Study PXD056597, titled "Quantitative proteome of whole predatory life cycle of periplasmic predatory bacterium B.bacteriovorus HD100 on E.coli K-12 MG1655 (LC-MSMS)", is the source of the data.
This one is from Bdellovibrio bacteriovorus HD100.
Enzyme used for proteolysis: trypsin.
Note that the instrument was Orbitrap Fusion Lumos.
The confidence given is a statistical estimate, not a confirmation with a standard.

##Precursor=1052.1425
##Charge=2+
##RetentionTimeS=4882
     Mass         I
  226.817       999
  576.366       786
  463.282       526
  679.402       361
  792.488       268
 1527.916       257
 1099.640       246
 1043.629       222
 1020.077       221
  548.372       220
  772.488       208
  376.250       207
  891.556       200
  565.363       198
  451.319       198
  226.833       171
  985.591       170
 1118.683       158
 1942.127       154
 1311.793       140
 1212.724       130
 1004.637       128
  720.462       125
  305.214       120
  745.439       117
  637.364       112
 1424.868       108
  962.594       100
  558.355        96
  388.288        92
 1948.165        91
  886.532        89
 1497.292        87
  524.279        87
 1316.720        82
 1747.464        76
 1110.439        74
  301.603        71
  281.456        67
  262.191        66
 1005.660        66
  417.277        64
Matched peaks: y1 451.319; y2 565.363; y3 679.402; y4 792.488; y5 891.556; y6 1004.637; y7 1118.683; y11 1527.916; b1 376.250; b2 463.282; b3 576.366; b5 772.488; b6 886.532; b7 985.591; b8 1099.640; b9 1212.724; b10 1311.793; b11 1424.868; b3-H2O 558.355; a3 548.372; prec-NH3++ 1043.629; int PVNVN 524.279; int PVNVNI 637.364; intact tag 305.214
Peptide call: (+304.21)-ASLPVNVNIVINNK(+304.21)
Reliability: 99%
Chemical formula: C82[13C]14H165N21[15N]4O26
Calculated monoisotopic mass: 2102.2709 Da
Intensity explained: 66%
From protein: L-glutamate gamma-semialdehyde dehydrogenase (putA, Q6MNK1)
Location: 489-502
Order not fixed by the main ion series: P4-V5